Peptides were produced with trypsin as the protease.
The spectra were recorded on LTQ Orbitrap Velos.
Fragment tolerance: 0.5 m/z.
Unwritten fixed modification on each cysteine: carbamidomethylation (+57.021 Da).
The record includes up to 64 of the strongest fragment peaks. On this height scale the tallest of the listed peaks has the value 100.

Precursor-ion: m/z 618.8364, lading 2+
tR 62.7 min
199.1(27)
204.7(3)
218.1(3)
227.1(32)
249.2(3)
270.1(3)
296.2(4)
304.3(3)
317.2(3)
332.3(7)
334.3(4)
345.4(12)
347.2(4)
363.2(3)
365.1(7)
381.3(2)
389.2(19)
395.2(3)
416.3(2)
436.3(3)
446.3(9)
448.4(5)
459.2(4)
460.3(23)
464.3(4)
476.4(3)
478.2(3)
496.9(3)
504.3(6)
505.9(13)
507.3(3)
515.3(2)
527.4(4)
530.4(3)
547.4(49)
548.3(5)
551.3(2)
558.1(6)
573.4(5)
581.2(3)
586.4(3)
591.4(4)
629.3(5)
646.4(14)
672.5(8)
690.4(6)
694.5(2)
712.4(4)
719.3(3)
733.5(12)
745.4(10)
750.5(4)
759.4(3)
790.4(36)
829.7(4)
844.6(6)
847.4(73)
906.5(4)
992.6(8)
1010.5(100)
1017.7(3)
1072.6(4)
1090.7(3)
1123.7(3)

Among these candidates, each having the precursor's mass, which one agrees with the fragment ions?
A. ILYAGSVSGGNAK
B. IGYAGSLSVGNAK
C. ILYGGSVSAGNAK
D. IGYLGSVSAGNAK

ILYGGSVSAGNAK, labeled C.

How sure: very strong
Assigned peaks:
- a2, 199.1
- y2, 218.1
- b2, 227.1
- y3, 332.3
- y4, 389.2
- y5, 460.3
- a5, 476.4
- b5, 504.3
- y11²⁺, 505.9
- y6, 547.4
- y6 iso1, 548.3
- b6-H2O, 573.4
- b6, 591.4
- y7-NH3, 629.3
- y7, 646.4
- b7, 690.4
- y8, 733.5
- b8-H2O, 759.4
- y9, 790.4
- y10, 847.4
- y11, 1010.5
- b12-H2O, 1072.6
- b12, 1090.7
- y12, 1123.7